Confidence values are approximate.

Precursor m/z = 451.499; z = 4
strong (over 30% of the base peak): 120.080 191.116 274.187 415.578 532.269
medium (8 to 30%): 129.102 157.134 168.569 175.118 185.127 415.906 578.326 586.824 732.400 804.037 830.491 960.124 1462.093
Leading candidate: AFKRPIDKDTVEEVR
Posterior probability: 0.90
PTMs: none
Intensity explained: 52%
Bonds covered: 5 of 14
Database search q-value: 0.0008
Protein match: DUF448 domain-containing protein (CPZ25_004750, A0A2A5TG49)
Location: 66-80
Species: Eubacterium maltosivorans
Observed mass: 1801.967 Da
Residues whose order the peaks leave open: A1-D9
Peak labels:
120.080: imm(F)
175.118: y1
191.116: a2
274.187: y2
532.269: y4
586.824: b10++
732.400: y6

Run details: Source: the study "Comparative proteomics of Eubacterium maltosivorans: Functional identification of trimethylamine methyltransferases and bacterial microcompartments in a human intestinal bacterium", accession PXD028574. This sample is of Eubacterium maltosivorans origin. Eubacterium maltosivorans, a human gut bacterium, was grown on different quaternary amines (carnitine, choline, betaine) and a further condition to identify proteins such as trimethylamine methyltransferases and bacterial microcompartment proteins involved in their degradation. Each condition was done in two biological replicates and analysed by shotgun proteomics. Recorded for this sample: material: cells; medium: basal medium with 2.5 g/L peptone and 2.5 g/L yeast extract; time: late exponential phase. Digested with trypsin. Instrument: Orbitrap Exploris 480, HCD.